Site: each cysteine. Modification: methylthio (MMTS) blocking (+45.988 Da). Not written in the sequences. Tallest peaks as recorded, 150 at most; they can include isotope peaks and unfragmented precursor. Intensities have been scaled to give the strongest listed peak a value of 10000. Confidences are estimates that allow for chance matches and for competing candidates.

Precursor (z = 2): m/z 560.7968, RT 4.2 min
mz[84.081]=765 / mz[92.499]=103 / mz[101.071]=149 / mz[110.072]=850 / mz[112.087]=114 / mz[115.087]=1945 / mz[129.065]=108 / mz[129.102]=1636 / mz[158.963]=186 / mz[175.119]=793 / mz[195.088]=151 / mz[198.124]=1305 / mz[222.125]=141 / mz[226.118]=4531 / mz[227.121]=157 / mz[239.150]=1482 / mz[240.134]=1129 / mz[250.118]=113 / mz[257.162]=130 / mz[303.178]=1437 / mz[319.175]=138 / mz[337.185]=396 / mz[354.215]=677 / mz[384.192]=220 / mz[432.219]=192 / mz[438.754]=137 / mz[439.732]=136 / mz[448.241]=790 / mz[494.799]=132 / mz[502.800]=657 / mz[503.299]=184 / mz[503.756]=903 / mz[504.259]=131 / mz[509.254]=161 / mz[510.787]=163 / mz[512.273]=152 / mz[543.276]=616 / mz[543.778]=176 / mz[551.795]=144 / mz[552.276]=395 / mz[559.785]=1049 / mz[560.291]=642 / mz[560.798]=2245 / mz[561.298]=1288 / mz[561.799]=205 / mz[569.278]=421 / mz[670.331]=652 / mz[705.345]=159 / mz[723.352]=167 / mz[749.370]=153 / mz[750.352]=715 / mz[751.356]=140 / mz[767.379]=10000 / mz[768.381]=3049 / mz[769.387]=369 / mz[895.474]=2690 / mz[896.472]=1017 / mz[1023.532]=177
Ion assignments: {"175.119": "y1", "303.178": "y2", "432.219": "y3", "569.278": "y4", "670.331": "y5", "767.379": "y6", "384.192": "y6²⁺", "895.474": "y7", "448.241": "y7²⁺", "1023.532": "y8", "512.273": "y8²⁺", "226.118": "b2", "354.215": "b3", "749.370": "y6-H2O", "750.352": "y6-NH3", "439.732": "y7-NH3²⁺", "503.756": "y8-NH3²⁺", "337.185": "b3-NH3", "198.124": "a2", "551.795": "parent-H2O²⁺", "560.798": "parent²⁺", "257.162": "internal QK", "84.081": "imm. K-NH3", "101.071": "imm. Q", "110.072": "imm. H", "112.087": "imm. R-NH3", "227.121": "b2 13C", "504.259": "y8-NH3²⁺ 13C", "561.298": "parent²⁺ 13C", "561.799": "parent²⁺ 13C2", "751.356": "y6-NH3 13C", "768.381": "y6 13C", "769.387": "y6 13C2", "896.472": "y7 13C"}
Candidate: PQKPTHEQR
Assignment confidence: 99%
Next best: none
Molecular formula: C47H77N17O15 | Precursor mass error: +0.5 ppm | Bonds covered: 8 of 8 | Protein: Insulin receptor substrate 4 (IRS4, O14654) | Position in protein: 905-913 | Taxon: Homo sapiens

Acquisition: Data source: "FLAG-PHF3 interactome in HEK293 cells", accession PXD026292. The analysed material came from Homo sapiens. Experimental condition: strain: HEK293T; material: cells (anti-FLAG immunoprecipitate); treatment: empty vector control; time: 48 h after transfection; extract: glycine eluate, trypsin digest. The proteins had been digested by trypsin. The peptide ions were fragmented by HCD; the mass spectrometer was Q Exactive.